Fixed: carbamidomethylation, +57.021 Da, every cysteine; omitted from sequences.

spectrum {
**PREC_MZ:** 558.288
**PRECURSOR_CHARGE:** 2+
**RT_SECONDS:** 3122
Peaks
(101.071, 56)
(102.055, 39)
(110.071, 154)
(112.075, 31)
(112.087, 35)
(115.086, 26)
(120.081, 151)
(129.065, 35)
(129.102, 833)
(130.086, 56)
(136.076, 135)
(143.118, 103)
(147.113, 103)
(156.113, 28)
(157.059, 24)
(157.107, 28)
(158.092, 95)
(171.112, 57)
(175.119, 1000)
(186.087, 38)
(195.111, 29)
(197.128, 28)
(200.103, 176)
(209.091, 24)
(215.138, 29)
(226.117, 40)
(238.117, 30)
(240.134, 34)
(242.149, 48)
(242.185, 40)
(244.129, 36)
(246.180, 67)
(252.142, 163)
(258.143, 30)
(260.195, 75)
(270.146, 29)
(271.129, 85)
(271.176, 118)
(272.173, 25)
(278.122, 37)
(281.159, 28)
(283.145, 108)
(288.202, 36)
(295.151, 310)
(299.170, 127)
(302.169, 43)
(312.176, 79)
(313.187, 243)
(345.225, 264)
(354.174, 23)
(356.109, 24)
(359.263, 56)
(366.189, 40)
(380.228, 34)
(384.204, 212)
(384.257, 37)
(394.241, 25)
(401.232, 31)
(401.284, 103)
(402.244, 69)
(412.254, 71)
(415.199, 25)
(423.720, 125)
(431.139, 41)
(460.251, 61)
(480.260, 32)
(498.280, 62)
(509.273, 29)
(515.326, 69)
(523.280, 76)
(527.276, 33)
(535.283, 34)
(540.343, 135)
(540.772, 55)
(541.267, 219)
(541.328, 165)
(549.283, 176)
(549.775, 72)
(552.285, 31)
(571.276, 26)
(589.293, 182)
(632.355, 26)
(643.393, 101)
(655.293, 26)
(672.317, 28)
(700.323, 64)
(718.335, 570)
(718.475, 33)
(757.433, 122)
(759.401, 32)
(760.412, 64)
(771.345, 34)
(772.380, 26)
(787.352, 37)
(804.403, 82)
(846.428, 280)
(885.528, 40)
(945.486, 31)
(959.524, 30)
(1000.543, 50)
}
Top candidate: (+27.99)-QLKEEDGLR
ID confidence: 0.90
PTMs: formylation on the N-terminus
Elemental formula: C46H78N14O18
Calculated mass: 1114.5619 Da
Share of listed intensity explained: 42%
Backbone bonds with an ion: 8 of 8
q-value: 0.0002
Protein match: Vesicle-associated membrane protein-associated protein B (Vapb, Q9QY76)
Organism: Mus musculus
Measured neutral mass: 1114.561 Da
Residues the ladder does not order: none
Peak labels: 175.119 (y1), 718.335 (y6), 295.151 (y5++), 846.428 (y7), 345.225 (y3), 589.293 (y5), 549.283 (precursor-H2O++), 423.720 (y7++), 271.176 (y2-NH3), 158.092 (y1-NH3), 549.775 (precursor-NH3++), 700.323 (y6-H2O), 460.251 (y4), 101.071 (immonium Q), 242.149 (a2), 431.139 (internal EEDG), 102.055 (immonium E), 288.202 (y2), 129.065 (a1), 112.087 (immonium R-NH3), 380.228 (b3-H2O), 771.345 (b6), 527.276 (b4), 480.260 (y8++), 959.524 (y8), 509.273 (b4-H2O), 270.146 (b2), 157.107 (y1-H2O), 571.276 (y5-H2O), 415.199 (y7-NH3++), 157.059 (b1)

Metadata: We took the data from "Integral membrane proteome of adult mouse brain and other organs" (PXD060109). The sample was prepared from Mus musculus. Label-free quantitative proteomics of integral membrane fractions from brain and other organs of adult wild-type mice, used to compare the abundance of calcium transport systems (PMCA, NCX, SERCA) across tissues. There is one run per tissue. Peptides were generated by digestion with trypsin.